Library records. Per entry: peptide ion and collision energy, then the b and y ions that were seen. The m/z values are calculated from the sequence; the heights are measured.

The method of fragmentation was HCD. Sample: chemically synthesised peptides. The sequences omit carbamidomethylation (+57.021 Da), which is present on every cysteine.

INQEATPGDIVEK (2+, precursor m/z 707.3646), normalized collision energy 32
147.113;6 y1, 228.134;18 b2, 276.155;9 y2, 356.193;15 b3, 375.224;12 y3, 379.208;7 y7++, 485.235;6 b4, 488.308;13 y4
556.273;2 b5, 603.335;3 y5, 657.320;2 b6, 660.356;6 y6, 757.409;100 y7, 858.457;31 y8, 929.494;40 y9, 1058.536;22 y10
1186.595;6 y11, 1300.638;2 y12

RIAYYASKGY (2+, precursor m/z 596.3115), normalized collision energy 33
182.081;11 y1, 239.103;16 y2, 270.192;2 b2, 334.182;2 b5++, 341.230;5 b3, 367.198;21 y3, 369.700;2 b6++, 413.216;1 b7++
454.230;8 y4, 504.293;20 b4, 505.775;35 b9++, 525.267;4 y5, 667.356;42 b5, 688.330;2 y6, 738.393;81 b6, 825.425;100 b7
922.430;1 y8, 953.520;27 b8, 1010.542;2 b9

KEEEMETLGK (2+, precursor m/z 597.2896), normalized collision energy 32
147.113;30 y1, 204.134;100 y2, 258.145;13 b2, 317.218;33 y3, 387.187;9 b3, 418.266;39 y4, 439.184;3 b7++, 516.230;7 b4
547.309;17 y5, 647.271;9 b5, 678.349;24 y6, 776.313;14 b6, 807.392;21 y7, 877.361;20 b7, 936.434;63 y8, 990.445;14 b8
1047.466;19 b9, 1065.477;67 y9

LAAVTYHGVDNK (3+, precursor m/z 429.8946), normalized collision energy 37
147.113;37 y1, 185.128;70 b2, 238.129;4 y4++, 256.166;8 b3, 261.156;100 y2, 335.169;31 y6++, 376.183;26 y3, 416.701;7 y7++
467.225;10 y8++, 475.251;12 y4, 514.264;5 b10++, 516.759;3 y9++, 532.273;78 y5, 552.278;2 y10++, 669.331;58 y6, 832.395;16 y7
933.442;21 y8, 1032.511;4 y9

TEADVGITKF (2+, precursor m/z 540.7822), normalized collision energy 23
166.086;10 y1, 231.098;64 b2, 294.181;7 y2, 302.135;11 b3, 395.229;11 y3, 417.162;11 b4, 458.243;8 b9++, 490.258;2 y9++
508.313;3 y4, 516.230;9 b5, 565.334;27 y5, 573.251;3 b6, 664.403;12 y6, 686.336;8 b7, 779.430;18 y7, 787.383;8 b8
850.467;100 y8, 915.478;5 b9, 979.509;5 y9

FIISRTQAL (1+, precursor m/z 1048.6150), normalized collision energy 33
261.160;100 b2, 374.244;41 b3, 432.245;13 y4, 461.276;11 b4, 588.346;15 y5, 617.377;90 b5, 675.378;30 y6, 718.425;30 b6
846.483;29 b7

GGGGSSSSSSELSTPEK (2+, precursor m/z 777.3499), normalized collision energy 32
115.050;3 b2, 147.113;15 y1, 172.072;7 b3, 229.093;14 b4, 276.155;6 y2, 316.125;12 b5, 373.208;100 y3, 403.157;5 b6
474.256;31 y4, 490.189;5 b7, 561.288;35 y5, 674.372;20 y6, 748.839;3 y16++, 803.415;16 y7, 890.447;22 y8, 977.479;42 y9
1064.511;50 y10, 1151.543;57 y11, 1238.575;43 y12, 1325.607;9 y13

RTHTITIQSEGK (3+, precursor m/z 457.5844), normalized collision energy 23
147.113;5 y1, 198.111;5 b3++, 204.134;19 y2, 248.635;34 b4++, 305.177;46 b5++, 331.179;5 y6++, 333.177;2 y3, 355.701;29 b6++
381.703;7 y7++, 395.215;22 b3, 412.243;5 b7++, 420.209;17 y4, 438.245;5 y8++, 476.272;10 b8++, 488.769;3 y9++, 496.263;25 b4
519.788;3 b9++, 548.267;34 y5, 557.299;25 y10++, 584.309;7 b10++, 609.347;12 b5, 661.352;25 y6, 710.394;10 b6, 762.399;100 y7
823.478;5 b7, 875.483;12 y8, 976.531;2 y9